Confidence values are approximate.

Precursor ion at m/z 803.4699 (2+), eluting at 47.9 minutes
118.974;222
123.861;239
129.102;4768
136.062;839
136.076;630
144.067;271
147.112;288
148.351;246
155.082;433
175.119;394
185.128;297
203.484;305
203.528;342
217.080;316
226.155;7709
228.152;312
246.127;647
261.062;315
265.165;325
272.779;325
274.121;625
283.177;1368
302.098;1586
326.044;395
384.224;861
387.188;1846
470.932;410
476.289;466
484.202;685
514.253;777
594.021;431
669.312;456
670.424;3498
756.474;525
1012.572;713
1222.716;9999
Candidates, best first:
#1 TGPKPIAVGDLPVSVR, 0.90
Precursor error: +0.2 ppm
Intensity explained: 38%
Cleavages seen: 4 of 15
Neutral mass: 1604.925 Da
Order taken from the database: T1-K4, P5-I6, A7-D10, L11-V15
Assignments: 175.119: y1 | 283.177: internal GPK | 384.224: b4 | 670.424: y6 | 1012.572: y10 | 1222.716: y12

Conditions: The sample: organism: Bacillus sp. Proteins were subjected to digestion with trypsin.